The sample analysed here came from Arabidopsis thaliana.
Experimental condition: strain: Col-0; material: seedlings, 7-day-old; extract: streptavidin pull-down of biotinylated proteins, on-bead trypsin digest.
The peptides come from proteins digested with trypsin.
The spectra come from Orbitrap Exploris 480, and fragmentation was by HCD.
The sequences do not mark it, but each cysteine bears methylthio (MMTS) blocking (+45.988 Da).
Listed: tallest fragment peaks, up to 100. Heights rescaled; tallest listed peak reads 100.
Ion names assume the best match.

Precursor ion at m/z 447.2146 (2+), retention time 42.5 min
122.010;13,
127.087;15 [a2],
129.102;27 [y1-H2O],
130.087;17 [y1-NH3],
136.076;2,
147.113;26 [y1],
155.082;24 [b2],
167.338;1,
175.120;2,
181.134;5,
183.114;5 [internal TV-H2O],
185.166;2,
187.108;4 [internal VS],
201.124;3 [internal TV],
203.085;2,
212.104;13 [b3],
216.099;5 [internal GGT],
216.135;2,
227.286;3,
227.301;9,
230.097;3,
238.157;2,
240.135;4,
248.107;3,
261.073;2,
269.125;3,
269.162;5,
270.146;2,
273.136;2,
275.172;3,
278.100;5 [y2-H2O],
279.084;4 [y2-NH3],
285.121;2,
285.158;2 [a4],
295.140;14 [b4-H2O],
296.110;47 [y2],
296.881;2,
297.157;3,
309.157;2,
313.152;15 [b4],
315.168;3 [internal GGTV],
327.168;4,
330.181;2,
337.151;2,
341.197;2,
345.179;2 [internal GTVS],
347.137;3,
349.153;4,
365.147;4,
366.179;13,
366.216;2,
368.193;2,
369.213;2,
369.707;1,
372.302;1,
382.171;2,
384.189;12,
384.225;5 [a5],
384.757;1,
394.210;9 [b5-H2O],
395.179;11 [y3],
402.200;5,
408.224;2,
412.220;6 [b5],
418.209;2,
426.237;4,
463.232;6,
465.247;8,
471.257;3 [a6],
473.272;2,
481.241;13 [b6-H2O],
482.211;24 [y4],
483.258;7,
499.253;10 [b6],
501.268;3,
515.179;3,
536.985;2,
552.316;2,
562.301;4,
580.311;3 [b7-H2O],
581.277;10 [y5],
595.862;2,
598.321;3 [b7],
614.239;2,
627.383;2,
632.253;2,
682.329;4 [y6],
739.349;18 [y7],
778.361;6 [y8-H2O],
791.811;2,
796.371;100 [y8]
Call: PGGTVSVCK
Probability correct: 0.99
PTMs: only the fixed ones | Error: -0.0 ppm | Bond coverage: 8 of 8 | Protein: Anamorsin homolog (At5g18400, Q8L7Z3) | Position in protein: 87-95 | Observed mass: 892.415 Da | Stretches of unproven order: none